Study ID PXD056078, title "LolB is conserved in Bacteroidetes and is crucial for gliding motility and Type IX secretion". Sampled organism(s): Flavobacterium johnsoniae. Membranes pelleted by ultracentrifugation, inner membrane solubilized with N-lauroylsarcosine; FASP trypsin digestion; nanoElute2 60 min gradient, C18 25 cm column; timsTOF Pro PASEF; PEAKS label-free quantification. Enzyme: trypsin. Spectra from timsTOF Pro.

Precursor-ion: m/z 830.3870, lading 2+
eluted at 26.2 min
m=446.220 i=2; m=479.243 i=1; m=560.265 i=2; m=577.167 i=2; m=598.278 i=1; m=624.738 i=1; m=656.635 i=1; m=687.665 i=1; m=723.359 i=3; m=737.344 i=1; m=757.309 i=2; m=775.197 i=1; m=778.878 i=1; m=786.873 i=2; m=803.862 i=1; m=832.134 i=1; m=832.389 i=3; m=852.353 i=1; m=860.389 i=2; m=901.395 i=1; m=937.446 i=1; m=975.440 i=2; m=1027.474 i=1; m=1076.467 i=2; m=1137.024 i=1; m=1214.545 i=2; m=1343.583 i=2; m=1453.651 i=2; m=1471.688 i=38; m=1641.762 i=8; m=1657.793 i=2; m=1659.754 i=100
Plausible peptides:
1) STPGQLTDHYNPSDK: 99%
Modifications: none | Formula: C70H106N20O27 | Precursor error: +3.5 ppm | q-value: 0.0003 | Residues whose order the peaks leave open: P3-L6, T7-D8, P12-K15
Peak labels:
446.22 → y4
560.27 → y5
786.87 → y14(2+)
860.39 → y7
937.45 → b9
1076.47 → y9
1214.55 → b11
1453.65 → y13-18
1471.69 → y13
1659.75 → parent